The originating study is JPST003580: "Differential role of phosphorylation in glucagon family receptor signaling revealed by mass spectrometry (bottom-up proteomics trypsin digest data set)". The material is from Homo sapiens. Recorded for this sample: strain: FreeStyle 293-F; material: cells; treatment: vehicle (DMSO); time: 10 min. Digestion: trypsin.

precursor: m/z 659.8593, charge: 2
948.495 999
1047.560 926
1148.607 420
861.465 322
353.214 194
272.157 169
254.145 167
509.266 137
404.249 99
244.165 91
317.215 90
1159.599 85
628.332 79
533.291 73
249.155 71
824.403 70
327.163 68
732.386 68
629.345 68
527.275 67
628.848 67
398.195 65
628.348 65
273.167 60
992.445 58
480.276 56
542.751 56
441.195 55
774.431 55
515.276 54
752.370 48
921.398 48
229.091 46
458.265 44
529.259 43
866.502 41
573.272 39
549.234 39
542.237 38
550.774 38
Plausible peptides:
1. [+57.0215]-LTVSSLQESGLK - 80%
Measured neutral mass: 1317.704 Da
Assignments:
948.495 999 y9
1047.560 926 y10
1148.607 420 y11
861.465 322 y8
353.214 194 b3-H2O
272.157 169 b2
254.145 167 b2-H2O
509.266 137 unknown
404.249 99 y4
244.165 91 a2
317.215 90 y3
1159.599 85 unknown
628.332 79 unknown
533.291 73 y5
249.155 71 unknown
824.403 70 unknown
327.163 68 unknown
732.386 68 unknown
629.345 68 unknown
527.275 67 b5-H2O
628.848 67 unknown
398.195 65 unknown
628.348 65 unknown
273.167 60 unknown
992.445 58 unknown
480.276 56 unknown
542.751 56 unknown
441.195 55 unknown
774.431 55 y7
515.276 54 y5-H2O
752.370 48 unknown
921.398 48 unknown
229.091 46 unknown
458.265 44 b4
529.259 43 unknown
866.502 41 unknown
573.272 39 unknown
549.234 39 unknown
542.237 38 unknown
550.774 38 unknown